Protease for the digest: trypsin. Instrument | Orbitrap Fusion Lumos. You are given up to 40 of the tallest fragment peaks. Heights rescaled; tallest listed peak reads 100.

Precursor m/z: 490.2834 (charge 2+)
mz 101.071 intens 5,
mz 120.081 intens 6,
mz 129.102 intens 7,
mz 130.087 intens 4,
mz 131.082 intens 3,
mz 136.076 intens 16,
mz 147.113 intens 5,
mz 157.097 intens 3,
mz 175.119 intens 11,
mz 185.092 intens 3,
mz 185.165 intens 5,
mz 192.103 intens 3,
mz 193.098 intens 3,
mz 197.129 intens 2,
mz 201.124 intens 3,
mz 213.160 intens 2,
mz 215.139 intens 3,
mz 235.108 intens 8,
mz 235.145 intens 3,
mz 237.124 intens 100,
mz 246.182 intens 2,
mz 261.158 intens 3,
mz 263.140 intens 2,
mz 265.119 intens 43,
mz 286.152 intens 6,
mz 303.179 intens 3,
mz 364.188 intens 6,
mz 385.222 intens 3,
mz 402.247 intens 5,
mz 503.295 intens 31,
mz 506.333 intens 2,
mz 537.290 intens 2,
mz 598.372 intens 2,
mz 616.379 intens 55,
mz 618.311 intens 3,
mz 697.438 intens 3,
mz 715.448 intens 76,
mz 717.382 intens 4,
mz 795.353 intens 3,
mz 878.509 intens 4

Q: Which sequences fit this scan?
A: TYVLTVQR (confidence 0.99)

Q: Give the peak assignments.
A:
101.071	Q immonium
136.076	Y immonium
175.119	y1
185.165	int. VL-CO
197.129	int. LT-H2O
201.124	int. TV
213.160	int. VL
215.139	int. LT
235.145	int. YV-CO
237.124	a2
263.140	int. YV
265.119	b2
286.152	y2-NH3
303.179	y2
364.188	b3
385.222	y3-NH3
402.247	y3
503.295	y4
598.372	y5-H2O
616.379	y5
697.438	y6-H2O
715.448	y6
878.509	y7

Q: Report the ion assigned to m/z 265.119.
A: You are looking at b2 at m/z 265.119, which corresponds to the first 2 residues (TY), charge 1+.

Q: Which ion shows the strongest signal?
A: m/z 237.124 is identified as a2, representing the first 2 residues (TY), charge 1+, minus CO.

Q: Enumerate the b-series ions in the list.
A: b2 and b3.